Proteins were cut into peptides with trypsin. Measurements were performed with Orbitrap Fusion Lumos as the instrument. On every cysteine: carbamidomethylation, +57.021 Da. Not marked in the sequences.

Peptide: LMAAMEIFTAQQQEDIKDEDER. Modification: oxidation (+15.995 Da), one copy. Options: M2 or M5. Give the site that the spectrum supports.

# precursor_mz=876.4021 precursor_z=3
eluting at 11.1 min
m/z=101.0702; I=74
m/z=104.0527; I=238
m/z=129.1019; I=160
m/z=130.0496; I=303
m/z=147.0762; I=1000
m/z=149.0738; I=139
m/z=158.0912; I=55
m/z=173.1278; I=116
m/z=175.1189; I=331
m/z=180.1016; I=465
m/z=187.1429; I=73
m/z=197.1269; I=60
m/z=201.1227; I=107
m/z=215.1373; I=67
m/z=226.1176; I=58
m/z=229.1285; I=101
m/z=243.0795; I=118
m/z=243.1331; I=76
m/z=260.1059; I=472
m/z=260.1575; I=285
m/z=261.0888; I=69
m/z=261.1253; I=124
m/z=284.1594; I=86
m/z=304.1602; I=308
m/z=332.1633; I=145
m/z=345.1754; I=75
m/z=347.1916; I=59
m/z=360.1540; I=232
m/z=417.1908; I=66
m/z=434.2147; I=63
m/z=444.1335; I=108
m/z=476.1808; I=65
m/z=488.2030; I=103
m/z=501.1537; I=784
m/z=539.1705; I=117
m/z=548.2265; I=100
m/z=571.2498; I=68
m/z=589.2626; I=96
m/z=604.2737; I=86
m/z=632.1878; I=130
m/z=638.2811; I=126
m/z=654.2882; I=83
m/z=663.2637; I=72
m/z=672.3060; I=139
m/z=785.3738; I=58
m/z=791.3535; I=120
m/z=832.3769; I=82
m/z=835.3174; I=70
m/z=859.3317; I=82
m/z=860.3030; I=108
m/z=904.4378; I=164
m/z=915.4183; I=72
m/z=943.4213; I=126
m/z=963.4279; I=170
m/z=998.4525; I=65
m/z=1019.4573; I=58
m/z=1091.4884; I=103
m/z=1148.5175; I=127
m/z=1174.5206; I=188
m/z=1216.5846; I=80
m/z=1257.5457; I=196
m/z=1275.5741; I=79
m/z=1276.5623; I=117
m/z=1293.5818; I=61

The modification lies on M2, hence LM[Oxidation]AAMEIFTAQQQEDIKDEDER. b2 at 261.1253 and b3 at 332.1633: consistent with M2, not with M5.

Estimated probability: 99%
Fragment ions: y1 175.12, y2 304.16, y4 548.23, y5 663.26, y6 791.35, y7 904.44, y8 1019.46, y9 1148.52, y10 1276.56, y21^2 1257.55, b2 261.13, b3 332.16, y1-NH3 158.09, b2-CH4SO 197.13, imm. Q 101.07, imm. M 104.05